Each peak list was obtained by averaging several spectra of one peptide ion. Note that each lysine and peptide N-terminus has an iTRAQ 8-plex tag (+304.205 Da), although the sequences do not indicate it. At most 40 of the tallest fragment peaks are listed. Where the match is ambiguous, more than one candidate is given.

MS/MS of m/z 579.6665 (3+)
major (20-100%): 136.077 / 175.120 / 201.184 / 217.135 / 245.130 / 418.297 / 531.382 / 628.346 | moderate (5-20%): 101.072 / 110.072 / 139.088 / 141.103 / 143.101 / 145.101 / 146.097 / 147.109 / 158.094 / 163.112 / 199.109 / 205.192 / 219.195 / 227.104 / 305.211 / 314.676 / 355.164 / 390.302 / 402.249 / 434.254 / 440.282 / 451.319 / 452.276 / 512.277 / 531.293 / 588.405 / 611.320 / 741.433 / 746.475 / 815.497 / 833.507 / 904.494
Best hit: IIGTGSYLPEQVR
Chance of being right: 99%
Modified residues: only the fixed ones; Elemental formula: C71[13C]7H129N20[15N]O23; Explained intensity: 68%; From protein: Beta-ketoacyl-[acyl-carrier-protein] synthase III (fabH, P0A6R0); Residues whose order the peaks leave open: T4-G5, Q11-V12
Peak identities: {"Q immonium": 101.072, "Y immonium": 136.077, "y1-NH3": 158.094, "y1": 175.120, "internal PE-CO": 199.109, "internal PE": 227.104, "tag ion": 305.211, "y5++": 314.676, "internal PEQ": 355.164, "a1": 390.302, "y3": 402.249, "b1": 418.297, "y4": 531.293, "b2": 531.382, "b3": 588.405, "y5-NH3": 611.320, "y5": 628.346, "y6": 741.433, "b5": 746.475, "b6-H2O": 815.497, "b6": 833.507, "y7": 904.494}

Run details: Taxon: Escherichia coli. Method used for fragmentation: HCD.